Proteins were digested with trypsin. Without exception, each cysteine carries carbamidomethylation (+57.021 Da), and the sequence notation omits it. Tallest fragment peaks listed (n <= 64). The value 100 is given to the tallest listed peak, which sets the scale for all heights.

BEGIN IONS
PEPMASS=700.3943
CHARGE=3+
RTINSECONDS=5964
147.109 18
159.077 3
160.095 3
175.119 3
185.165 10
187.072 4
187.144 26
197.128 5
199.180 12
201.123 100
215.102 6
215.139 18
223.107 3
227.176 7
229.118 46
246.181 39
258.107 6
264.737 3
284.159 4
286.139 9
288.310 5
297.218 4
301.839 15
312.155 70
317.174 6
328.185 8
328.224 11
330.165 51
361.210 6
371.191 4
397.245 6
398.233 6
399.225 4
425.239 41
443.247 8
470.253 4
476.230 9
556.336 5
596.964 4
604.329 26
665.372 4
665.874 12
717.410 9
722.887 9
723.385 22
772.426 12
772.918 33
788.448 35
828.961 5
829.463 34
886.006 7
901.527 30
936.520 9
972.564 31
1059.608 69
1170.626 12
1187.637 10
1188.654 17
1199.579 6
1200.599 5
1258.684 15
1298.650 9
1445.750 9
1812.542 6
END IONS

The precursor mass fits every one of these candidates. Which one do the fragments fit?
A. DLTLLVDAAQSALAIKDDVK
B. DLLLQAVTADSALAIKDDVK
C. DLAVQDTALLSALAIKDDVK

Answer: A

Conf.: 0.99
Ion assignments: 159.08 is internal SA | 187.07 is internal DA | 187.14 is internal LT-CO | 197.13 is internal LT-H2O | 199.18 is internal LL-CO | 201.12 is a2 | 215.10 is internal VD | 215.14 is internal LT | 227.18 is internal LL | 229.12 is b2 | 246.18 is y2 | 258.11 is internal DAA | 286.14 is internal VDA | 312.16 is b3-H2O | 328.19 is internal LVD | 328.22 is internal LTL | 330.17 is b3 | 361.21 is y3 | 399.23 is internal LVDA | 425.24 is b4-H2O | 443.25 is b4 | 476.23 is y4 | 556.34 is b5 | 604.33 is y5 | 665.37 is y13(2+) | 717.41 is y6 | 722.89 is y14(2+) | 772.43 is y15(2+) | 788.45 is y7 | 828.96 is y16(2+) | 901.53 is y8 | 972.56 is y9 | 1059.61 is y10 | 1170.63 is y11-NH3 | 1258.68 is y12